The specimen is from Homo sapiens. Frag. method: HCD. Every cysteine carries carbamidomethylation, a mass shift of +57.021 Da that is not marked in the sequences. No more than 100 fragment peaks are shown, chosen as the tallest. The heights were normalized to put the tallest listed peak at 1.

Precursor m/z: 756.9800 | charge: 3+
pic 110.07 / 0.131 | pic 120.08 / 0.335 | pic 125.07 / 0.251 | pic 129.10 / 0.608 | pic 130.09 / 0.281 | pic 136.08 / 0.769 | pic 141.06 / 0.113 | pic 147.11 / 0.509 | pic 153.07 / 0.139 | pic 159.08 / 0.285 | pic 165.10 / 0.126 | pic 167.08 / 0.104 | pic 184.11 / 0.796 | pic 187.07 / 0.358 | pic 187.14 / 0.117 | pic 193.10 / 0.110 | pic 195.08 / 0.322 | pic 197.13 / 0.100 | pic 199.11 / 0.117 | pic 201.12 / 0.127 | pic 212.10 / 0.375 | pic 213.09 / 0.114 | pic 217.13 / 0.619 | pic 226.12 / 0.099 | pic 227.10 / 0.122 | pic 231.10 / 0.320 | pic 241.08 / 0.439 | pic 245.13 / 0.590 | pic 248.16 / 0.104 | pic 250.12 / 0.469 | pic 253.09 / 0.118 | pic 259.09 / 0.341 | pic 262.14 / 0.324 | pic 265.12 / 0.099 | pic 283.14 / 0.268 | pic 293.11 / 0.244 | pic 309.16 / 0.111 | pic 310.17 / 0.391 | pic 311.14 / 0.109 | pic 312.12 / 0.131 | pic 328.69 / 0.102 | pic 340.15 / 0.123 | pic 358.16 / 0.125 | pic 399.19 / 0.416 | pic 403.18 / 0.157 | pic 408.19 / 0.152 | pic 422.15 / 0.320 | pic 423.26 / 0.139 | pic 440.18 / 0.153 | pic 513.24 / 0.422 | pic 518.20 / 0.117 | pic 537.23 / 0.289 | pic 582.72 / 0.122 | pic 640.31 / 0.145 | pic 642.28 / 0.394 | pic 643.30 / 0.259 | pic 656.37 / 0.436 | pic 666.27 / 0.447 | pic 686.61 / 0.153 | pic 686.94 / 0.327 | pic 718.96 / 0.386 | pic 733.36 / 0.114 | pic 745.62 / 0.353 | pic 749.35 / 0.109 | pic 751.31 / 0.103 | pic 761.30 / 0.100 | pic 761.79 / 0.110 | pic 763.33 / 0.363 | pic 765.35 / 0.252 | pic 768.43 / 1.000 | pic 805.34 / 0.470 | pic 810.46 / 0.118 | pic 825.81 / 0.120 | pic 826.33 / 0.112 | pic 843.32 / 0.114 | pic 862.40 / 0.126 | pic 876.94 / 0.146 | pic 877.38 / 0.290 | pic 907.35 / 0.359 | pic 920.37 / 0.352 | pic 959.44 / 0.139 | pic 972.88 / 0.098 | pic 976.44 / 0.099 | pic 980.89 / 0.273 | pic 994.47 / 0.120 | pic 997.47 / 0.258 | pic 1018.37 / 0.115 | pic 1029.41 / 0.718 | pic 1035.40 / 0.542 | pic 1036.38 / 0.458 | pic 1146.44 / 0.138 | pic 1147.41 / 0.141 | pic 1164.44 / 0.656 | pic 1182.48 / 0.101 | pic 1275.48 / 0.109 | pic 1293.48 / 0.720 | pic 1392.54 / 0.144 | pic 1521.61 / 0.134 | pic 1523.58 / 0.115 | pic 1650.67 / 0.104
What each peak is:
y1 +K	147.11
y2 +D	262.14
y3 +H	399.19
y4 +N	513.24
y5 +E	642.28
y6 +Y	805.34
y6++	403.18
y7 +D	920.37
y8 +D	1035.40
y8++	518.20
y9 +E	1164.44
y9++	582.72
y10 +E	1293.48
y11 +V	1392.54
y12 +E	1521.61
y12++	761.30
y13++ +E	825.81
y14++ +Y	907.35
y15++ +F	980.89
y16++ +P	1029.41
y16+++	686.61
y17+++ +P	718.96
b2 +NP	212.10
b3 +P	309.16
b7	877.38
b8 +V	976.44
y1-H2O	129.10
y1-NH3	130.09
y8-NH3	1018.37
y9-H2O	1146.44
y9-NH3	1147.41
y10-H2O	1275.48
b2-NH3	195.08
a2	184.11
precursor-NH3+++	751.31
PF-CO internal	217.13
EE-CO internal	231.10
EE-H2O internal	241.08
PF internal	245.13
HD internal	253.09
EE internal	259.09
YE-CO internal	265.12
FY-CO internal	283.14
YE internal	293.11
FY internal	311.14
EEV-H2O internal	340.15
EEV internal	358.16
PFY internal	408.19
YEE internal	422.15
FYE internal	440.18
PFYE internal	537.23
PFYEE internal	666.27
PPFYEE internal	763.33
immonium H	110.07
immonium F	120.08
immonium Y	136.08
y16+++ isotope	686.94
Shortlist:
#1 NPPFYEEVEEDDYENHDK, 98%
Mods: none; Molecular formula: C99H133N23O39; Monoisotopic mass: 2267.9131 Da; Bonds covered: 17 of 17; Taxon: Homo sapiens; Precursor neutral mass: 2267.918 Da; Residues whose order the peaks leave open: none